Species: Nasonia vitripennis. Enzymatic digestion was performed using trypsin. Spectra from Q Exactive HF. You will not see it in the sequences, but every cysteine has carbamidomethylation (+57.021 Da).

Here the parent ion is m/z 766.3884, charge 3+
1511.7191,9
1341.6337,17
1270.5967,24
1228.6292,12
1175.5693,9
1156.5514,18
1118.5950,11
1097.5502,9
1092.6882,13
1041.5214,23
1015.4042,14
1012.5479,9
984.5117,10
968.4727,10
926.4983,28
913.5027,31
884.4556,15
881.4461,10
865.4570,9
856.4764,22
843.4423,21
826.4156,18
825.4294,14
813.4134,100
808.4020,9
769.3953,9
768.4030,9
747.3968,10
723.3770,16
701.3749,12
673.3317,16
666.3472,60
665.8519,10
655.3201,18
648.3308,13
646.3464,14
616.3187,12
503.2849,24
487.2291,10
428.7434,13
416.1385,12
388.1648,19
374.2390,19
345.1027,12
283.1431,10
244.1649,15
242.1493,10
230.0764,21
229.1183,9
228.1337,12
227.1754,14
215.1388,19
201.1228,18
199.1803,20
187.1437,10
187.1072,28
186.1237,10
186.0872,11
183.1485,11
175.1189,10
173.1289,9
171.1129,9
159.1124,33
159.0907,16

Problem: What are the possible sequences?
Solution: SVVCNLLGLANDDIFYENLK (99%)

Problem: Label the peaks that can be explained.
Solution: 374.24 is y3, 503.28 is y4, 666.35 is y5, 813.41 is y6, 926.50 is y7, 1041.52 is y8, 1156.55 is y9, 1270.60 is y10, 1341.63 is y11, 1511.72 is y13, 187.11 is b2, 673.33 is b6, 843.44 is b8, 648.33 is y5-H2O, 655.32 is b6-H2O, 768.40 is b7-H2O, 769.40 is b7-NH3, 825.43 is b8-H2O, 826.42 is b8-NH3, 159.11 is a2, 171.11 is internal LG, 186.09 is internal AN, 199.18 is internal LL-CO, 201.12 is internal DI-CO, 227.18 is internal LL, 228.13 is internal NL, 229.12 is internal DI, 230.08 is internal ND, 242.15 is internal GLA, 345.10 is internal NDD, 388.16 is internal CNL, 416.14 is internal ANDD

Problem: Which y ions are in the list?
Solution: y3, y4, y5, y6, y7, y8, y9, y10, y11 and y13.

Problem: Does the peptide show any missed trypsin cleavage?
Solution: Zero.

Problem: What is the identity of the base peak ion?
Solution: The annotation at m/z 813.4134 is y6, which stands for the last 6 residues (FYENLK), charge 1+.